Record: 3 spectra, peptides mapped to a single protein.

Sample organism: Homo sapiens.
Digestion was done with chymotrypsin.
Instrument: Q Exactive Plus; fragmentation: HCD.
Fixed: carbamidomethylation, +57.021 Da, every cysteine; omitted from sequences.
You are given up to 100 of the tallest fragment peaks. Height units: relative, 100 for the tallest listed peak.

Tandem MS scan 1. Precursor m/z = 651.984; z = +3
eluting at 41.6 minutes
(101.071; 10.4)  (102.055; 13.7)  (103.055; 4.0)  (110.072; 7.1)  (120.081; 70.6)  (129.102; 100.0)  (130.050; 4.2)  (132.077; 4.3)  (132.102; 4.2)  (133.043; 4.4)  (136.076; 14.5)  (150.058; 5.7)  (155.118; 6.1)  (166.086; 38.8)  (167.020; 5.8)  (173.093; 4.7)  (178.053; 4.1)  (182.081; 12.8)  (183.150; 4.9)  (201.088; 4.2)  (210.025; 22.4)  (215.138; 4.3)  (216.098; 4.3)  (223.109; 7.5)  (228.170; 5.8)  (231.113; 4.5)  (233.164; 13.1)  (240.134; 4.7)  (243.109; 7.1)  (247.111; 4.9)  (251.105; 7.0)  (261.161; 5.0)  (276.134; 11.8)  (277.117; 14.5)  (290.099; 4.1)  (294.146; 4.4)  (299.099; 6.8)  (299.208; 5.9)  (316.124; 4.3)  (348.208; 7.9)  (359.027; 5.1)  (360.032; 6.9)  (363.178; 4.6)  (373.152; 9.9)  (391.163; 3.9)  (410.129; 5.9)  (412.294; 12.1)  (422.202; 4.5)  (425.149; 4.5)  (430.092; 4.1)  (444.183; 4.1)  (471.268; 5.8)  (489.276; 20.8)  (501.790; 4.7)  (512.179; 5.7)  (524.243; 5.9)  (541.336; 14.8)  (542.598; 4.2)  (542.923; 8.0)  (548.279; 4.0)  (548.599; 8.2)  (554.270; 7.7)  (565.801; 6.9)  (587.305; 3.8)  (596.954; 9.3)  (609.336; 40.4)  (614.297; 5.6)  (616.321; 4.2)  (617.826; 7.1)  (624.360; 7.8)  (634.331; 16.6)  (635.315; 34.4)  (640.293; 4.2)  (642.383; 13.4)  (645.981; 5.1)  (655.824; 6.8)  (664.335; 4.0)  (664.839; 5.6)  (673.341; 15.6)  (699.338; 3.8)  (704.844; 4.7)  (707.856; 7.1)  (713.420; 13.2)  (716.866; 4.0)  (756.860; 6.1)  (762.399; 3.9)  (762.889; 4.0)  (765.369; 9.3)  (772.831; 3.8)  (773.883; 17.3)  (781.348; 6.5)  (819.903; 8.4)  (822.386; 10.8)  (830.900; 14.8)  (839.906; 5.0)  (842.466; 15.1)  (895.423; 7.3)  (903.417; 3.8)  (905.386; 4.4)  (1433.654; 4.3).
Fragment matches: 166.086 is y1 | 294.146 is y2 | 228.170 is b2 | 299.208 is b3 | 412.294 is b4 | 541.336 is b5 | 642.383 is b6 | 713.420 is b7 | 842.466 is b8 | 565.801 is b10++ | 673.341 is b12++ | 716.866 is b13++ | 773.883 is b14++ | 830.900 is b15++ | 276.134 is y2-H2O | 277.117 is y2-NH3 | 391.163 is y3-NH3 | 348.208 is b7-H2O++ | 664.335 is b12-H2O++ | 664.839 is b12-NH3++ | 707.856 is b13-H2O++ | 765.369 is b14-NH3++ | 822.386 is b15-NH3++ | 645.981 is p-H2O+++ | 316.124 is SNN internal | 444.183 is QSNN internal | 101.071 is Q immonium | 102.055 is E immonium | 120.081 is F immonium | 133.043 is C(cam) immonium
Candidate peptides:
* KVALETAEKCSQSNNQF (99%)

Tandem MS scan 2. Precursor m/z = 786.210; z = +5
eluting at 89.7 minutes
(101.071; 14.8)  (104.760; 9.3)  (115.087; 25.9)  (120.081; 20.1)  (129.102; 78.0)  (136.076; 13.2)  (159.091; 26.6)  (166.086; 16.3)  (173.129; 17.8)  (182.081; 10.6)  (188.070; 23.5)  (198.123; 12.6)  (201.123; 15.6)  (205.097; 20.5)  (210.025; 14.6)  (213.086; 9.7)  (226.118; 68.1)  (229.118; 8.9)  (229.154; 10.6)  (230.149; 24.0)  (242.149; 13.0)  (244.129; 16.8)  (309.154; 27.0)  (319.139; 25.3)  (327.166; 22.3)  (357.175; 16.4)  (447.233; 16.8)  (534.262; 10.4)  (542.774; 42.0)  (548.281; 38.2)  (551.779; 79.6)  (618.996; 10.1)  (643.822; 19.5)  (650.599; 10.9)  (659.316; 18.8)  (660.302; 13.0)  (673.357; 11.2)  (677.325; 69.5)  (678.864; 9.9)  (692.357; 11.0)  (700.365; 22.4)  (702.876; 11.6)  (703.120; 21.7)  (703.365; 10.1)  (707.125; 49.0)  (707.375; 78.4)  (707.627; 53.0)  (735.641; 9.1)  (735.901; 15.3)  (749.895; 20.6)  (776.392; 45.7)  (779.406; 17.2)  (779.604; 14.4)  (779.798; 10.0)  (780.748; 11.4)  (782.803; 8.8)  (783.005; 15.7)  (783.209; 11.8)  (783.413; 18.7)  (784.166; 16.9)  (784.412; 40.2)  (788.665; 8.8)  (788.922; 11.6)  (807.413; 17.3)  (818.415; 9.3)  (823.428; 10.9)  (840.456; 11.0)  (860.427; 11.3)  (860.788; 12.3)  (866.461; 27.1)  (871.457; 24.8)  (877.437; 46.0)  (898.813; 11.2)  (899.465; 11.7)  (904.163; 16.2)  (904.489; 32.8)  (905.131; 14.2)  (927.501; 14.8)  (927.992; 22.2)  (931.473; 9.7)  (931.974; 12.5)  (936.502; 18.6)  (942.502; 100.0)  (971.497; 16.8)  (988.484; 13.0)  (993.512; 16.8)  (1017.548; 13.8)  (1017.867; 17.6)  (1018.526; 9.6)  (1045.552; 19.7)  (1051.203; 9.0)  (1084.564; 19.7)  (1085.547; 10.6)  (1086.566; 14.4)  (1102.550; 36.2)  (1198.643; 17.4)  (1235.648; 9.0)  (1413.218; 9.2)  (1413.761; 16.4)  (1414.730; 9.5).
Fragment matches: 205.097 is y1 | 319.139 is y2 | 447.233 is y3 | 548.281 is y4 | 677.325 is y5 | 776.392 is y6 | 877.437 is y7 | 1102.550 is y9 | 551.779 is y9++ | 971.497 is y17++ | 244.129 is b2 | 643.822 is b11++ | 700.365 is b12++ | 749.895 is b13++ | 807.413 is b14++ | 871.457 is b15++ | 927.992 is b16++ | 618.996 is b16+++ | 993.512 is b17++ | 866.461 is b23+++ | 904.163 is b24+++ | 1413.218 is b25++ | 942.502 is b25+++ | 1017.548 is b27+++ | 1051.203 is b28+++ | 659.316 is y5-H2O | 660.302 is y5-NH3 | 860.427 is y7-NH3 | 988.484 is y8-NH3 | 1084.564 is y9-H2O | 1085.547 is y9-NH3 | 542.774 is y9-H2O++ | 226.118 is b2-H2O | 327.166 is b3-H2O | 782.803 is p-NH3^5 | 173.129 is TV-CO internal | 201.123 is TV internal | 213.086 is DP internal | 229.118 is LD internal | 230.149 is KT internal | 242.149 is QI internal | 357.175 is NEI internal | 101.071 is Q immonium | 159.091 is W immonium | 783.005 is p-NH3^5 isotope | 783.209 is p-NH3^5 2nd isotope | 783.413 is p-NH3^5 3rd isotope
Candidate peptides:
* DKTKVNKDNNEIVDKIMGKGQIQLDPQTVETKNW (98%)

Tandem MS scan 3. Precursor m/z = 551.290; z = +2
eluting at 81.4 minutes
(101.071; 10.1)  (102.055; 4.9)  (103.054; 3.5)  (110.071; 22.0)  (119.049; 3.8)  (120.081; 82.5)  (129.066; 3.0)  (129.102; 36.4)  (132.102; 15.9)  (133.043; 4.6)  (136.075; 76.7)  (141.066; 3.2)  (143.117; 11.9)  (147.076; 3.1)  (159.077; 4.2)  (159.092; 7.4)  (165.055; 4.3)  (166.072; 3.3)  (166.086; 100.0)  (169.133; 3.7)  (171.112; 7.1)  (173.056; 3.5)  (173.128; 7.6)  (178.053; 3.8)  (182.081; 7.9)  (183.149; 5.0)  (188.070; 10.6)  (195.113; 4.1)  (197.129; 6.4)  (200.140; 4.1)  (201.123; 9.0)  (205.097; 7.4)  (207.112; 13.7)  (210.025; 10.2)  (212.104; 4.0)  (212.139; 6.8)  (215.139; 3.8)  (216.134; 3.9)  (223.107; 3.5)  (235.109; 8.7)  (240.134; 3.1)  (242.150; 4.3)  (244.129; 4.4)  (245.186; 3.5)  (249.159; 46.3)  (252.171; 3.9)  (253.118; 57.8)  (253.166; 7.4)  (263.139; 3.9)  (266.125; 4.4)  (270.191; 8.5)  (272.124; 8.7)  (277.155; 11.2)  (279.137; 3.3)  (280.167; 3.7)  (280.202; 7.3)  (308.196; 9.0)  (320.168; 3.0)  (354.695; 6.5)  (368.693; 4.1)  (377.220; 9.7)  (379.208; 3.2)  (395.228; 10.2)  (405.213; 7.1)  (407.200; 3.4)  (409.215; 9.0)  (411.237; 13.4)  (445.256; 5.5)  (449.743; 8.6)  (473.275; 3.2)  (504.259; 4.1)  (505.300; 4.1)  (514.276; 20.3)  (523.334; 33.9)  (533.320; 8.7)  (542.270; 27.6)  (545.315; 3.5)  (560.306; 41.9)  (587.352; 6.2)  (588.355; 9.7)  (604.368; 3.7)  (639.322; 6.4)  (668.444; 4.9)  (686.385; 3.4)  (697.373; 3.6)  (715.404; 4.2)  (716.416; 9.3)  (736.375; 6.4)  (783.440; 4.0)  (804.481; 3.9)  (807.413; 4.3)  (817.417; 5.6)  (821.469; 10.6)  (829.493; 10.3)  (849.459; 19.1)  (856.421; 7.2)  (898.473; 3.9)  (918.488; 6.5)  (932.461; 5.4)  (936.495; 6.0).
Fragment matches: 166.086 is y1 | 253.118 is y2 | 560.306 is y5 | 697.373 is y6 | 277.155 is b2 | 405.213 is b3 | 542.270 is b4 | 639.322 is b5 | 320.168 is b5++ | 736.375 is b6 | 368.693 is b6++ | 849.459 is b7 | 936.495 is b8 | 235.109 is y2-H2O | 807.413 is y7-H2O | 918.488 is b8-H2O | 249.159 is a2 | 377.220 is a3 | 514.276 is a4 | 821.469 is a7 | 173.128 is IS-CO internal | 195.113 is PP internal | 201.123 is IS internal | 242.150 is LQ internal | 266.125 is QH internal | 308.196 is PPI internal | 379.208 is LQH internal | 395.228 is PPIS internal | 445.256 is HPPI internal | 101.071 is Q immonium | 110.071 is H immonium | 120.081 is F immonium | 136.075 is Y immonium
Candidate peptides:
* YLQHPPISF (99%)

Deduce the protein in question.
Active breakpoint cluster region-related protein (ABR, Q12979).

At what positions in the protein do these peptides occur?
KVALETAEKCSQSNNQF (192-208), DKTKVNKDNNEIVDKIMGKGQIQLDPQTVETKNW (575-608), YLQHPPISF (837-845).

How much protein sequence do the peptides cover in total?
The sequence coverage is 60 of 859 residues, equal to 7%.